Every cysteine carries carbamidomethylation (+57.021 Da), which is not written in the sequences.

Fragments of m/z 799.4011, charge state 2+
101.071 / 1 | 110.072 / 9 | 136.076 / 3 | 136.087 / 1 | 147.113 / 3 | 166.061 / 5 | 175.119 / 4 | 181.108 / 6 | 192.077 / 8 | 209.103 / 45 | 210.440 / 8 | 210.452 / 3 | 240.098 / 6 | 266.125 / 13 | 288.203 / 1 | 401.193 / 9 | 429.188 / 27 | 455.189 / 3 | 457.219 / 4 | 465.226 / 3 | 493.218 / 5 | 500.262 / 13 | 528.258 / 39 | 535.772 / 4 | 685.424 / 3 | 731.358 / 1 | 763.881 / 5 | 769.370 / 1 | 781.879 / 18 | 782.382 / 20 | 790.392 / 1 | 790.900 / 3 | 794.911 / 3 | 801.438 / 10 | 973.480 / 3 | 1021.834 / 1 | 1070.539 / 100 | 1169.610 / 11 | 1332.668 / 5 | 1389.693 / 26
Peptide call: AHGYVPGDQAWQLR
Chance of being right: 0.99
Other possibilities: none
Modified residues: none; Bond coverage: 9 of 13; Order not shown by the fragments: G7-D8, Q9-Q12
What each peak is:
| m/z | ion |
|---|---|
| 101.071 | Imm-Q |
| 110.072 | Imm-H |
| 136.076 | Imm-Y |
| 175.119 | y1 |
| 181.108 | a2 |
| 209.103 | b2 |
| 266.125 | b3 |
| 288.203 | y2 |
| 401.193 | a4 |
| 429.188 | b4 |
| 457.219 | HGYV internal |
| 500.262 | a5 |
| 528.258 | b5 |
| 535.772 | y9^2+ |
| 763.881 | y13^2+ |
| 790.392 | precursor-18^2+ |
| 801.438 | y6 |
| 973.480 | y8 |
| 1070.539 | y9 |
| 1169.610 | y10 |
| 1332.668 | y11 |
| 1389.693 | y12 |

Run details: Taxon: Homo sapiens. Sample details: strain: U2OS; material: cells; method: Q Exactive HF; fraction: F4. Proteolytic enzyme: trypsin. The data were collected using HCD fragmentation.